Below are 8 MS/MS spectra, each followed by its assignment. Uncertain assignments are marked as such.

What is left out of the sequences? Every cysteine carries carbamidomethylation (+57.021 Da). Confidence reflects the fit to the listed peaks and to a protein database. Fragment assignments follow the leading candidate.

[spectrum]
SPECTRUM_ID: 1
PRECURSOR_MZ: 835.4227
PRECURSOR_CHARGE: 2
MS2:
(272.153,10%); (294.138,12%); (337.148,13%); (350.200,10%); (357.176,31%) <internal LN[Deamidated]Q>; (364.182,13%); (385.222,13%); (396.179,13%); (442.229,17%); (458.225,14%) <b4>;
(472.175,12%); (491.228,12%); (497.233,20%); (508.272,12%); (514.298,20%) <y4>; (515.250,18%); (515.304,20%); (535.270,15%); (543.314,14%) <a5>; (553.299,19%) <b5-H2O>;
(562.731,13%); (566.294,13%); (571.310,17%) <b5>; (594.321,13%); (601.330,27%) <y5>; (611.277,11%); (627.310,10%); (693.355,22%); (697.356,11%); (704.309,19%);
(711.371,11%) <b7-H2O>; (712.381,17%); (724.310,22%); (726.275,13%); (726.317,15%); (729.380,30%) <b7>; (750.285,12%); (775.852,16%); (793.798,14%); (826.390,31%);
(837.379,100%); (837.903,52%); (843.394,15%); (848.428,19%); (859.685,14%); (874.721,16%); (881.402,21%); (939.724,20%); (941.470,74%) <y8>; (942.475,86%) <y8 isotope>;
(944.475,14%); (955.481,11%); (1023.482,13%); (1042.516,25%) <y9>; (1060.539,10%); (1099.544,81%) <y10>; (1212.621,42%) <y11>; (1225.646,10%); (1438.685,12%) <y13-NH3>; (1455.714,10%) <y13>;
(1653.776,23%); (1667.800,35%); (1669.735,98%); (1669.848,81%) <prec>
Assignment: TLN[Deamidated]QLGTPQDSPELR - medium, 65% / TLNQ[Deamidated]LGTPQDSPELR - very low, 30%
The fragments leave the site open.
Species: Homo sapiens

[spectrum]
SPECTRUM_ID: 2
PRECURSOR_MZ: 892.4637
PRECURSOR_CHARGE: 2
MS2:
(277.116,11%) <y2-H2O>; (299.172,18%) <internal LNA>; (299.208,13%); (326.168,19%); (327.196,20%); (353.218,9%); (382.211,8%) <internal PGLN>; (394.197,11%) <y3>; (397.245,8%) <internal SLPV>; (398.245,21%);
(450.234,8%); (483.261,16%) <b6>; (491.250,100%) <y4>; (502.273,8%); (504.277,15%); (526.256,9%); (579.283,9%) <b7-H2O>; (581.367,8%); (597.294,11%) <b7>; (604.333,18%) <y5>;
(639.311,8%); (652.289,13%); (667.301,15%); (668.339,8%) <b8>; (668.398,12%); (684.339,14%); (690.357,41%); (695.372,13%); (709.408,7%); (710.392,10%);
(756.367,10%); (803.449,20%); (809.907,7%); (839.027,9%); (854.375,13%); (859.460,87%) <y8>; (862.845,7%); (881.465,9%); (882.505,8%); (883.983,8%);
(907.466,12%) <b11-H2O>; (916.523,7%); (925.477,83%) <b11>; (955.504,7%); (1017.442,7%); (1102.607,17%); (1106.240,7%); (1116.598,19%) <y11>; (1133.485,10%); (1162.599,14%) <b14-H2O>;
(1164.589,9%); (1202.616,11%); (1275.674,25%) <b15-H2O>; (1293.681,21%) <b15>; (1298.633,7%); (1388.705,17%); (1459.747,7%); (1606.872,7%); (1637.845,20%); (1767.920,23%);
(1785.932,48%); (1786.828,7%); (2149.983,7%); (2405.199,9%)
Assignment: ASGPGLNASGIPASLPVEF - fairly high, 90%
Theoretical neutral mass: 1782.9152 Da
Explained intensity: 45%
Species: Homo sapiens
Specificity: one end was not made by the enzyme

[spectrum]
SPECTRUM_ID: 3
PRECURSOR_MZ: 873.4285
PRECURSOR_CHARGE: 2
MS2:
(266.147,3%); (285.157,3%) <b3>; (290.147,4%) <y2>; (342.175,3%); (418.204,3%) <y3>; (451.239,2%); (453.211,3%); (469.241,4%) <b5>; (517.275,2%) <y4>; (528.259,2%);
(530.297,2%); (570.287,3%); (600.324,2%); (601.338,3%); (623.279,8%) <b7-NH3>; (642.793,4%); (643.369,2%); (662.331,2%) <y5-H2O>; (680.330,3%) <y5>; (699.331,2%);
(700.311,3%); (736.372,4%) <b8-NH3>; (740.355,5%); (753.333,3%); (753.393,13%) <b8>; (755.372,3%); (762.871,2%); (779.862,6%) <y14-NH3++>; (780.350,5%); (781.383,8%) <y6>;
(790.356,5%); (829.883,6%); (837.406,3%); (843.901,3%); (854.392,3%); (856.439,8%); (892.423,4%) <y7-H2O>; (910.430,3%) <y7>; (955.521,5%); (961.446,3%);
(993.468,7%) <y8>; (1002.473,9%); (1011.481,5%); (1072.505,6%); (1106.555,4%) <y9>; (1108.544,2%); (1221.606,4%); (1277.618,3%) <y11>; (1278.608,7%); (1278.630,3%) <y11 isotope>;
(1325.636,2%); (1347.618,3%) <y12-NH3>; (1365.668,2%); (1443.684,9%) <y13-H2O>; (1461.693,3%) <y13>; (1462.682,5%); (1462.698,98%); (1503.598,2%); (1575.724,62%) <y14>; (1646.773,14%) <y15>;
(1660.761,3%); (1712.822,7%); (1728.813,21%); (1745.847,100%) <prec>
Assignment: VANPSGNLT[Dehydrated]ETYVQDR - medium, 80% / VANPSGNLTE[Dehydrated]TYVQDR - very low, 5%
The fragments leave the site open.
Species: Homo sapiens

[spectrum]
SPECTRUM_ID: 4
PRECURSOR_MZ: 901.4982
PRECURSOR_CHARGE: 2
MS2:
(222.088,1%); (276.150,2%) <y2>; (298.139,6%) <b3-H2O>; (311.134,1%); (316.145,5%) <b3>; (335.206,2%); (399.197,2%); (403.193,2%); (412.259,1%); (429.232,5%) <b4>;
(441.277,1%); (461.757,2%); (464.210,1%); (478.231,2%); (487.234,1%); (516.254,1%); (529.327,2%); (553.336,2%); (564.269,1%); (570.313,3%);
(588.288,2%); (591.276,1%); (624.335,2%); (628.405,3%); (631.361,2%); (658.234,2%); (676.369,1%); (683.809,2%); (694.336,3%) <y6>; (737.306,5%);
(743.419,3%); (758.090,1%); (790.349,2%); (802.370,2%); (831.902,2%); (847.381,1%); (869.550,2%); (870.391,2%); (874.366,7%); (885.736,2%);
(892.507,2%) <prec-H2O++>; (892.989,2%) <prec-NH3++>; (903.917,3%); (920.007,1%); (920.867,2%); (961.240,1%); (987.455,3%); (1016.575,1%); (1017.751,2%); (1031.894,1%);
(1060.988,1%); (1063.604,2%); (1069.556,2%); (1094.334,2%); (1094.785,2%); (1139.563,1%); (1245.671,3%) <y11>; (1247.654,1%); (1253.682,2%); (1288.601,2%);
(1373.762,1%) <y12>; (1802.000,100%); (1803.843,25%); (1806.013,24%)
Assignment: DTVIKPLLVEPEGLEK with a sodium ion in place of a proton (+21.982 Da); the site is not settled - very low, 35%

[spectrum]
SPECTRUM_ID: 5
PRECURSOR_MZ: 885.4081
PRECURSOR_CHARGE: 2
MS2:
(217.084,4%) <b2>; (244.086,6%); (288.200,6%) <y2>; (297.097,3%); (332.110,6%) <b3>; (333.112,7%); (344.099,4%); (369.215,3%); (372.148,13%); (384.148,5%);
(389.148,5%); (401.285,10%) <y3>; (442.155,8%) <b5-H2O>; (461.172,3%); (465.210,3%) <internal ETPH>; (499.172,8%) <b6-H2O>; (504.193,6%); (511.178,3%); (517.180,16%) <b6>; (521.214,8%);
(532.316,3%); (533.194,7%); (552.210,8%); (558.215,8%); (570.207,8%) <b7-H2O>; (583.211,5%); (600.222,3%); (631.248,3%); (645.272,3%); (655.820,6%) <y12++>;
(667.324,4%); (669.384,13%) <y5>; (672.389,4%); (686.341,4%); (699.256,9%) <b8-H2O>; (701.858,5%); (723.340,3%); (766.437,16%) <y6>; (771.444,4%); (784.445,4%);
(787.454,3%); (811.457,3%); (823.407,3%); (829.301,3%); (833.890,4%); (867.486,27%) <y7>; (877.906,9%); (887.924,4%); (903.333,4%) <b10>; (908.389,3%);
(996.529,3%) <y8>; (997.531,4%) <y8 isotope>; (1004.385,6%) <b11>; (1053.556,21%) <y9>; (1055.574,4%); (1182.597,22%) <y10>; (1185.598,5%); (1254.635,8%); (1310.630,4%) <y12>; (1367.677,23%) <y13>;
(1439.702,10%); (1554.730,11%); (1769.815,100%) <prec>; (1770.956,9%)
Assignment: SEDAGGAEGETPHMLLR - high, 99%
Theoretical neutral mass: 1768.8050 Da
Explained intensity: 60%
Species: Homo sapiens

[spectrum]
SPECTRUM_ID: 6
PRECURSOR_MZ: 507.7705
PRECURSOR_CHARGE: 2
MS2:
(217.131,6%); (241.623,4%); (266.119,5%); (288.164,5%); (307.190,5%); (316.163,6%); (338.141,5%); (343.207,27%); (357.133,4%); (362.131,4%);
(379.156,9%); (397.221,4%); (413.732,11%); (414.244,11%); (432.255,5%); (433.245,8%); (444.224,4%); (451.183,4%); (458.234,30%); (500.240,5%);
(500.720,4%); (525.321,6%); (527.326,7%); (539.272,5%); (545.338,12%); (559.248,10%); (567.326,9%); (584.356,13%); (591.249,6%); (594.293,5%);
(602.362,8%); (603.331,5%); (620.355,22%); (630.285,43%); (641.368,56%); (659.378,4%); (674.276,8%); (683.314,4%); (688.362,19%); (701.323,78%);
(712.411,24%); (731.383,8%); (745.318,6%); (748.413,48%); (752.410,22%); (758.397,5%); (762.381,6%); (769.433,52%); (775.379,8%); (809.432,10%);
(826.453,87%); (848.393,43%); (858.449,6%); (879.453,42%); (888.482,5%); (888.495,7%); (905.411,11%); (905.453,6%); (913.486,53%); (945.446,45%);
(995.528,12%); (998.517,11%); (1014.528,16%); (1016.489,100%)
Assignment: none found

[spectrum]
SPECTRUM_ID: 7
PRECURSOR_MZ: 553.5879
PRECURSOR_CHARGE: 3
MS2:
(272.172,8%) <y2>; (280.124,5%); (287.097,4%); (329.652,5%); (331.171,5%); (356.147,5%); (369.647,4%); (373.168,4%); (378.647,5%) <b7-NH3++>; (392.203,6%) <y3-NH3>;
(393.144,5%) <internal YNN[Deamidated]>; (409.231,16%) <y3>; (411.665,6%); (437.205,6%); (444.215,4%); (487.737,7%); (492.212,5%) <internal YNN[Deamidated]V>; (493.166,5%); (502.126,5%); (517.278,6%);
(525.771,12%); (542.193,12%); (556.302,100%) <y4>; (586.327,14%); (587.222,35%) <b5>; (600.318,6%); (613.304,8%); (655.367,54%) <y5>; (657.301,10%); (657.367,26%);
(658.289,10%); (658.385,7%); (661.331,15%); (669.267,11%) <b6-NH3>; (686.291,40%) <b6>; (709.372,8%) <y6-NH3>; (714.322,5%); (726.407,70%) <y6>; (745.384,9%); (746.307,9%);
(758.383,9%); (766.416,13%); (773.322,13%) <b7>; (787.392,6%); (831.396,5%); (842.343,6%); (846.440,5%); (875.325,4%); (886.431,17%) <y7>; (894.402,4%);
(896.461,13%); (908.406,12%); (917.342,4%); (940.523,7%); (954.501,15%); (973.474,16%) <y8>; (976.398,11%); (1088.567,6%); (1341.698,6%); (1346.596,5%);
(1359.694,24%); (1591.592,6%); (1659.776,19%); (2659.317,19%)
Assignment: GHYNN[Deamidated]VSCAVFHPR - low, 60% / GHYN[Deamidated]NVSCAVFHPR - very low, 35%
The fragments leave the site open.
Species: Homo sapiens

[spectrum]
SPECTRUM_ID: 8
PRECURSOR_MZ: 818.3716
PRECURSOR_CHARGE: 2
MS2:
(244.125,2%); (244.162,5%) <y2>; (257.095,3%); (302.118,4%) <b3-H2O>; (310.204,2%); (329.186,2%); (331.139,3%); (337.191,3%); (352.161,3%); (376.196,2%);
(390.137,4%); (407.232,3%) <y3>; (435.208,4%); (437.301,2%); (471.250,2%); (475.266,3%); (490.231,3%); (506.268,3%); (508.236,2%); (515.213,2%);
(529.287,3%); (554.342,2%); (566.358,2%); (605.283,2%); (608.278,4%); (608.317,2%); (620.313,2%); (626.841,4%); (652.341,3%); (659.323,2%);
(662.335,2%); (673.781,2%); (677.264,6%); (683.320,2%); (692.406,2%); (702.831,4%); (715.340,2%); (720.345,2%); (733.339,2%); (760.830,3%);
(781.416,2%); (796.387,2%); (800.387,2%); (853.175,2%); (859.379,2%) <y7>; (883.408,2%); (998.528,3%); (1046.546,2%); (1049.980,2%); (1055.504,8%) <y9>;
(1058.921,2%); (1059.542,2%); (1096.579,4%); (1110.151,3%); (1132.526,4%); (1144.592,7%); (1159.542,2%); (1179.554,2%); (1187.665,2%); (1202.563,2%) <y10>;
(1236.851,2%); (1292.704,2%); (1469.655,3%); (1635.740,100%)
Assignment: MTSNFPVDLSDYPK + a sodium ion in place of a proton (+21.982 Da) (site open) - low, 40%

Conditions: The sample was sourced from Homo sapiens. Tissue ground in liquid nitrogen, lysed in Triton X-100 buffer with protease inhibitors, acetone precipitated, trypsin digested, reduced and alkylated, desalted on Strata X SPE; Khib peptide enrichment for the modification analysis; timsTOF Pro LC-MS/MS. Protein cleavage by trypsin. Analysis was carried out on timsTOF Pro. Processing: isotope clusters collapsed and converted to charge 1; other peaks left as measured.